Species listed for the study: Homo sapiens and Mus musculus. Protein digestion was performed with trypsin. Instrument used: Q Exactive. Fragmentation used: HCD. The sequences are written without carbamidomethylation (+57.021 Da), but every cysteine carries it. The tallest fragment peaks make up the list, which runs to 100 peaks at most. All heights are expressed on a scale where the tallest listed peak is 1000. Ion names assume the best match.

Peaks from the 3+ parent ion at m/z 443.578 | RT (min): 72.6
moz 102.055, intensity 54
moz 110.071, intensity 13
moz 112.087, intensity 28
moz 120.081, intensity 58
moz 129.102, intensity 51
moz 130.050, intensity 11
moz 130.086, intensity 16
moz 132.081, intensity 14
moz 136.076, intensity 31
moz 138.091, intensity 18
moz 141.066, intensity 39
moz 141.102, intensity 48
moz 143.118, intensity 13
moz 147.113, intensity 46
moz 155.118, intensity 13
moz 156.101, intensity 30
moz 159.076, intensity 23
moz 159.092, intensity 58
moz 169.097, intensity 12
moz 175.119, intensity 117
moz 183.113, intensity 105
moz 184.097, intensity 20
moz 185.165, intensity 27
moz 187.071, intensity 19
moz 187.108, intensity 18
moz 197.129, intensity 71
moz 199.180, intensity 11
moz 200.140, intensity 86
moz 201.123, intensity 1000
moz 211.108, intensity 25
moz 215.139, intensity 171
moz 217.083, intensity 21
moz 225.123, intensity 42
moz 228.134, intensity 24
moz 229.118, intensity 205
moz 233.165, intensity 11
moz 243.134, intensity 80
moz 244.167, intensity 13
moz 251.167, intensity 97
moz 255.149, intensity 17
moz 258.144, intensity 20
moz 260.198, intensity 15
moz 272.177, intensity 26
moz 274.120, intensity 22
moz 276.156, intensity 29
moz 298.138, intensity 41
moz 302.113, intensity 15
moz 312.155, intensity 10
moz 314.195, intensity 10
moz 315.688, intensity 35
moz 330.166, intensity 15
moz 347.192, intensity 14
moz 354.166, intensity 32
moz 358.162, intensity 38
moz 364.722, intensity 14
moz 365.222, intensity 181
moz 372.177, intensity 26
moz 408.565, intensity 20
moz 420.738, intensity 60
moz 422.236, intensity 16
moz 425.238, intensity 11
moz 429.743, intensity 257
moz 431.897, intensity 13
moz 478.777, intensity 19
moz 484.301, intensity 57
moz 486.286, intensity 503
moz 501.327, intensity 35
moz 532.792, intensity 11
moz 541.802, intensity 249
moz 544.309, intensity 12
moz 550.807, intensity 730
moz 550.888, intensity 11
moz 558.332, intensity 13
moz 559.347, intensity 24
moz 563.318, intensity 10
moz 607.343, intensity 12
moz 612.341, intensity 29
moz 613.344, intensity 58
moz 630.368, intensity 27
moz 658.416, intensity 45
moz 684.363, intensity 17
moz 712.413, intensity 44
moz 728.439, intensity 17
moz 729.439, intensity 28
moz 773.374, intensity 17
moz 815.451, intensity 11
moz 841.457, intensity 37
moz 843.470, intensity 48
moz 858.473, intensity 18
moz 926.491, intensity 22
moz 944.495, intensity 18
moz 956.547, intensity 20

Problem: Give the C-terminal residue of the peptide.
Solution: R, that is, arginine.

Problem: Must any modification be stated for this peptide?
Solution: No reportable modification.

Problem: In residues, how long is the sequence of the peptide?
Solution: Residues: 11.

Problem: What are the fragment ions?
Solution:
175.119  y1
501.327  y4
251.167  y4^2
630.368  y5
315.688  y5^2
729.439  y6
365.222  y6^2
858.473  y7
429.743  y7^2
486.286  y8^2
550.807  y9^2
607.343  y10^2
229.118  b2
358.162  b3
314.195  y2-NH3
484.301  y4-NH3
613.344  y5-NH3
712.413  y6-NH3
841.457  y7-NH3
420.738  y7-H2O^2
541.802  y9-H2O^2
211.108  b2-H2O
201.123  a2
330.166  a3
159.076  internal EG-CO
187.071  internal EG
215.139  internal LE-CO
225.123  internal LE-H2O
243.134  internal LE
354.166  internal EIE-H2O
372.177  internal EIE
102.055  imm E
112.087  imm R-NH3

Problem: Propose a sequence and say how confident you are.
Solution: DLEIEVEGLRR - 99%

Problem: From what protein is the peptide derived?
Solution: Keratin, type I cytoskeletal 23 (KRT23, Q9C075, Homo sapiens), residues 170 to 180.